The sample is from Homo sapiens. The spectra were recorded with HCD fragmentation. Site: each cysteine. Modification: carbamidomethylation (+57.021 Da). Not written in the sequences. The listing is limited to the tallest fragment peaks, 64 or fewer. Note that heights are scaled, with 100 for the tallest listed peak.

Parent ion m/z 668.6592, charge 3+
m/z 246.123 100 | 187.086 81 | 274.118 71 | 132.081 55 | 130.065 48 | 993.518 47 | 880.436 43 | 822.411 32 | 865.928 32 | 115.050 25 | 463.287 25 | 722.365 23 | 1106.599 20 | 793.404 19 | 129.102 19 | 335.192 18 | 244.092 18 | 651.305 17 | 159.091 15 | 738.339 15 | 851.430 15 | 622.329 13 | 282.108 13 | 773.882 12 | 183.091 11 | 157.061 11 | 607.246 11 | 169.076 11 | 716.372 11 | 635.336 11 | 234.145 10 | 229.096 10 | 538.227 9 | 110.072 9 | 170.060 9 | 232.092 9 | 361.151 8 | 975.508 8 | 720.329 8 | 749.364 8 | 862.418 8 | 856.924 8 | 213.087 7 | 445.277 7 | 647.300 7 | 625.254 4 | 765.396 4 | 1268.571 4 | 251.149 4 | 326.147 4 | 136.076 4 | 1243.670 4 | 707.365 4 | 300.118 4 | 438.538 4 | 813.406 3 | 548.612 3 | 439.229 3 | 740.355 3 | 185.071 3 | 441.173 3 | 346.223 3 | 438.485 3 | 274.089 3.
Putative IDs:
  SWSPDSTHLLSASGDKTSK - 0.98
Elemental formula: C85H134N24O32; Calculated monoisotopic mass: 2002.9596 Da; Precursor error: -1.9 ppm; Matched intensity: 63%; Protein match: WD repeat-containing protein 1 (WDR1, O75083); Position in protein: 241-259; Taxon: Homo sapiens; Precursor neutral mass: 2002.956 Da; Order taken from the database: S1-W2, S6-T7, G14-D15, S18-K19
Fragment matches: 234.145 y2 | 335.192 y3 | 463.287 y4 | 635.336 y6 | 722.365 y7 | 793.404 y8 | 880.436 y9 | 993.518 y10 | 1106.599 y11 | 1243.670 y12 | 622.329 y12++ | 716.372 y14++ | 773.882 y15++ | 822.411 y16++ | 548.612 y16+++ | 865.928 y17++ | 274.118 b2 | 361.151 b3 | 129.102 y1-H2O | 445.277 y4-H2O | 862.418 y9-H2O | 975.508 y10-H2O | 707.365 y14-H2O++ | 813.406 y16-H2O++ | 856.924 y17-H2O++ | 246.123 a2 | 213.087 int PD | 251.149 int HL | 282.108 int SPD-H2O | 300.118 int SPD | 326.147 int STH | 439.229 int STHL | 441.173 int DSTH | 538.227 int PDSTH | 651.305 int PDSTHL | 110.072 immonium H | 159.091 immonium W